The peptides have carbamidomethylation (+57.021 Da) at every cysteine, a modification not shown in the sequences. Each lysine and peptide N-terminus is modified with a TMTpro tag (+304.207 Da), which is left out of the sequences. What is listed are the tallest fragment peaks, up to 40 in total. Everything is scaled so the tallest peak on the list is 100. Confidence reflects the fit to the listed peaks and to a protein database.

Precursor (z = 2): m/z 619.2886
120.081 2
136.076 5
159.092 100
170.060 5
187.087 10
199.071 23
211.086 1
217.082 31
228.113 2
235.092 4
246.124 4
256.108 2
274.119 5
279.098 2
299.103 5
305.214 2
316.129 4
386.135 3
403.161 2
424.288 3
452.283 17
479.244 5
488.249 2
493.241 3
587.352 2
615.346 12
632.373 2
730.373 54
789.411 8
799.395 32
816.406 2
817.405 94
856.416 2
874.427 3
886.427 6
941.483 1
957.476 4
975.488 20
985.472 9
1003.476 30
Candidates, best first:
1) FYDSWES (95%)
Mods: only the fixed ones
Precursor mass error: +0.2 ppm
Cleavages seen: 5 of 6
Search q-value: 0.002
Specificity: one end was not made by the enzyme
Residues the ladder does not order: E6-S7
Interpreted peaks: imm(F) (120.081), imm(Y) (136.076), imm(W) (159.092), y_2-H2O (217.082), y_2 (235.092), SW-CO internal (246.124), SW-H2O internal (256.108), SW internal (274.119), YD internal (279.098), intact tag (305.214), WE internal (316.129), y_3-H2O (403.161), a_1 (424.288), b_1 (452.283), a_2 (587.352), b_2 (615.346), b_3 (730.373), a_4 (789.411), b_4-H2O (799.395), b_4 (817.405), a_5 (975.488), b_5-H2O (985.472), b_5 (1003.476)

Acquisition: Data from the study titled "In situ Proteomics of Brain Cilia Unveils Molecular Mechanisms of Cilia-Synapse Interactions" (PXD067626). The material is from Mus musculus. Recorded for this sample: extract: streptavidin-enriched biotinylated proteins; fraction: fraction 4. The digestion used trypsin. Fragmentation by HCD.